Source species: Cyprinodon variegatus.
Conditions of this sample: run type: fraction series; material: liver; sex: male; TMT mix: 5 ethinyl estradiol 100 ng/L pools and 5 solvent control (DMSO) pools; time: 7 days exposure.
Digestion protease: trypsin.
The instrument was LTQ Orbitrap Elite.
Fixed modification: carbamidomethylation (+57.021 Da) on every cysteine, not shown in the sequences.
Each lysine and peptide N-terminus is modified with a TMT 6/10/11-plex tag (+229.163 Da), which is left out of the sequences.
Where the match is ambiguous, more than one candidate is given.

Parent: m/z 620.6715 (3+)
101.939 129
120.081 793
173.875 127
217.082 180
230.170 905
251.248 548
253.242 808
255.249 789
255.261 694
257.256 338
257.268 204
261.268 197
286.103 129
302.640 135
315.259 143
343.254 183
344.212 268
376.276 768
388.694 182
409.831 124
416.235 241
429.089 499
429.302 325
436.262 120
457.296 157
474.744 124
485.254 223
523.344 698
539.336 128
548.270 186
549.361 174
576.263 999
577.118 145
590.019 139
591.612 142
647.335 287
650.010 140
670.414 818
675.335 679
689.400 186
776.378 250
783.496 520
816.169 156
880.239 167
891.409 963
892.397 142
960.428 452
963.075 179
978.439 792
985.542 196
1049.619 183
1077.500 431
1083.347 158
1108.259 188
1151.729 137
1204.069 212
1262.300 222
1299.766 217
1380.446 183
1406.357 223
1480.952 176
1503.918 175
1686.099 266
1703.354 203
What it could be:
  GECVTDSVLFFK (prob. 99%)
Modifications: only the fixed ones; Chemical formula: C79[13C]8H136N16[15N]2O24S; Explained intensity: 48%; Bonds covered: 10 of 11
Fragment assignments: 120.081 is immonium F, 217.082 is internal-TD, 230.170 is cleaved tag, 376.276 is y1, 416.235 is b2, 523.344 is y2, 548.270 is a3, 576.263 is b3, 647.335 is a4, 670.414 is y3, 675.335 is b4, 776.378 is b5, 783.496 is y4, 891.409 is b6, 960.428 is b7-H2O, 978.439 is b7, 1077.500 is b8